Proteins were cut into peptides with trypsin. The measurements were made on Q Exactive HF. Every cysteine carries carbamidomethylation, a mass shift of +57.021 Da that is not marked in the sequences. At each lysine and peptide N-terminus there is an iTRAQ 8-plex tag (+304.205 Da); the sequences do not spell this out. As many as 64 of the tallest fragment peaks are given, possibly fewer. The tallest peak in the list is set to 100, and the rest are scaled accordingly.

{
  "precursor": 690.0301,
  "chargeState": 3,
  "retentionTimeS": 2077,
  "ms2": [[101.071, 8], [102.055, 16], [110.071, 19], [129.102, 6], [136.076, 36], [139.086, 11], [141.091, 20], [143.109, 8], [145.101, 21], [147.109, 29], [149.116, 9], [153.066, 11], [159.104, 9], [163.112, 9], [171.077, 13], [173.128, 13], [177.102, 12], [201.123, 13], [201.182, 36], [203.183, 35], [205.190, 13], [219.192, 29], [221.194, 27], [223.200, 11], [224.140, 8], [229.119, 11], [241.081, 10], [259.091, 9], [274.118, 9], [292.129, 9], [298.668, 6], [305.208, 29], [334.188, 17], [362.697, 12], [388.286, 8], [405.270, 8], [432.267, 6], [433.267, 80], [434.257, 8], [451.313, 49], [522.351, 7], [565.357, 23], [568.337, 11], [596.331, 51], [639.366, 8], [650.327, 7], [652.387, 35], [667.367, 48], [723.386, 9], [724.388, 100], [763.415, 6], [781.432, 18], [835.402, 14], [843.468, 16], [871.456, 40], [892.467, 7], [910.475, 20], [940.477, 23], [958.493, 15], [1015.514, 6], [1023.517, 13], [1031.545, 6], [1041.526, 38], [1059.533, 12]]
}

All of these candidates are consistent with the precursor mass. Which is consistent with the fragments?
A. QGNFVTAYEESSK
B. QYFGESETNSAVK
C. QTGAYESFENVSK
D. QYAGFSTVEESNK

D, peptide QYAGFSTVEESNK. How many b and y ions does each candidate match? 2 for A, 3 for B, 3 for C and 12 for D.

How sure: 99%
Assignments: 101.071 [immonium Q]; 102.055 [immonium E]; 136.076 [immonium Y]; 173.128 [int TV-CO]; 201.123 [int TV]; 229.119 [int VE]; 241.081 [int EE-H2O]; 259.091 [int EE]; 292.129 [int YAG]; 305.208 [whole tag]; 405.270 [a1]; 433.267 [b1]; 451.313 [y1]; 565.357 [y2]; 568.337 [a2]; 596.331 [b2]; 639.366 [a3]; 652.387 [y3]; 667.367 [b3]; 724.388 [b4]; 763.415 [y4-H2O]; 781.432 [y4]; 871.456 [b5]; 892.467 [y5-H2O]; 910.475 [y5]; 940.477 [b6-H2O]; 958.493 [b6]; 1031.545 [a7]; 1041.526 [b7-H2O]; 1059.533 [b7]